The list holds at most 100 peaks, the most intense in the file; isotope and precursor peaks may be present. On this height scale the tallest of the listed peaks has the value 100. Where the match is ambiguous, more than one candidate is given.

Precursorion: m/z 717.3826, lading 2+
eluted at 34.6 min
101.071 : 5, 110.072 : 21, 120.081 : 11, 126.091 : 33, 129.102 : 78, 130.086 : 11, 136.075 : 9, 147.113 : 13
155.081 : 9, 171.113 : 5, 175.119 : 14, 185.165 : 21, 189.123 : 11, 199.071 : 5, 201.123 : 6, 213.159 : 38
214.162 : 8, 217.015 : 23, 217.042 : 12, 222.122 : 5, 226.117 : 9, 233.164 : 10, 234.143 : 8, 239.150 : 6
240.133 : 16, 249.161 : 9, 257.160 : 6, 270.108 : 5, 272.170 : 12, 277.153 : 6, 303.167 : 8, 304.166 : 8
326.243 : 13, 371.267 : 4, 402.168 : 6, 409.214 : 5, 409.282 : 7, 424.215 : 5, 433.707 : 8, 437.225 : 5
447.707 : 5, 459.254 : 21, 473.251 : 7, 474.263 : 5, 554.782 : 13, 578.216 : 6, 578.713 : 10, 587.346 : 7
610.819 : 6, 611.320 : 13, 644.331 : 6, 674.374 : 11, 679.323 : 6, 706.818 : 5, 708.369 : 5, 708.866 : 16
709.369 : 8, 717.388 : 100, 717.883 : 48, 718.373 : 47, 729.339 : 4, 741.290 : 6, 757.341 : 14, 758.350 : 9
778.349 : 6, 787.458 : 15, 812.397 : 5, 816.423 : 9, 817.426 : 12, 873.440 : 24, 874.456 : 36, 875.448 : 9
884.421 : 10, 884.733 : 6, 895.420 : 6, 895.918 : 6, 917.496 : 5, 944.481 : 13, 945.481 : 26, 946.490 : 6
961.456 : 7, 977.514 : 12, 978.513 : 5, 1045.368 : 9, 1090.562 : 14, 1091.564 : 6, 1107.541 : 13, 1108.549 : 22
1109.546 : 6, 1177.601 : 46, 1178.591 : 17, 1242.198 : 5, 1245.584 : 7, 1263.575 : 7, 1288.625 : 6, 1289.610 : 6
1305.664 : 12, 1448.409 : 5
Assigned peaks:
y1 175.12
y2 304.17
y4 474.26
y5 587.35
y6 674.37
y7 787.46
y10 1090.56
y11 1177.60
y12 1305.66
b2 257.16
b8++ 424.22
y12-NH3 1288.63
y12-H2O++ 644.33
b2-H2O 239.15
b2-NH3 240.13
p-H2O++ 708.37
p-NH3++ 708.87
imm(Q) 101.07
p-NH3++ iso1 709.37
y10 iso1 1091.56
Candidates:
1) KQSSSEISLAVER, probability 0.99
Formula: C59H104N18O23
Calculated mass: 1432.7522 Da
Explained intensity: 17%
Protein's organism: Mus musculus
Residues whose order the peaks leave open: S4-E6, A10-V11

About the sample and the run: Material from Mus musculus was analysed. Experimental condition: strain: NRAS-mutated mouse melanoma cells; material: cultured melanoma cells; medium: HAM F-12 with 10% fetal bovine serum; extract: anti-ARAF immunoprecipitation, on-bead tryptic digest. The digesting enzyme was trypsin. Instrument: Q Exactive HF-X, HCD.